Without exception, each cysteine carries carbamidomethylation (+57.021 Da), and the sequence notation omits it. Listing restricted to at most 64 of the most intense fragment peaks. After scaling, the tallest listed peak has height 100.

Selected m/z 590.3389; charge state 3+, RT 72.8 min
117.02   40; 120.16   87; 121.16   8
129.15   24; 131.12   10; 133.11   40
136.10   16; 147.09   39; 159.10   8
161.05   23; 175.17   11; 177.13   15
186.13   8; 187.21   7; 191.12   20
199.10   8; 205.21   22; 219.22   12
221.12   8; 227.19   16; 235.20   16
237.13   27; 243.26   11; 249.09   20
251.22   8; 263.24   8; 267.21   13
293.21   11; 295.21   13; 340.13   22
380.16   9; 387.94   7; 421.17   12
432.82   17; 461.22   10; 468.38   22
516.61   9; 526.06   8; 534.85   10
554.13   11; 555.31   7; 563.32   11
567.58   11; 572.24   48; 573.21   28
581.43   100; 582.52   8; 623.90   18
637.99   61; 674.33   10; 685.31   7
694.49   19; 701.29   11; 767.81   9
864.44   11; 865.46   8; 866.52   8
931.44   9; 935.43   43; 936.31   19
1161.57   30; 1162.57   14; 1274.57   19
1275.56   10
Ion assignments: {"120.16": "imm F", "129.15": "y1-H2O", "147.09": "y1", "191.12": "y3(2+)", "235.20": "b2", "421.17": "b4-H2O", "432.82": "b8(2+)", "685.31": "y13-H2O(2+)", "694.49": "y13(2+)", "767.81": "y14(2+)", "864.44": "b8"}
Possible sequences: {"SFM[Oxidation]GPSLKKLGLLFSK": "85%"}
PTMs: oxidation on M3
Elemental formula: C83H137N19O21S
Calculated monoisotopic mass: 1767.9957 Da
Explained intensity: 22%
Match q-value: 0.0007
Source protein: Short transient receptor potential channel 5 (TRPC5, Q9UL62)
Precursor neutral mass: 1767.995 Da
Residues the ladder does not order: S1-F2, G4-K8, K9-L13, F14-S15

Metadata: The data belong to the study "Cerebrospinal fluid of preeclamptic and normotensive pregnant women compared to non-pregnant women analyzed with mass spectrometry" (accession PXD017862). The biological material was derived from Homo sapiens. Sample details: material: cerebrospinal fluid. For digestion, trypsin was used. Acquisition instrument: Orbitrap Fusion Lumos. Fragment m/z values are accurate only to about 0.5.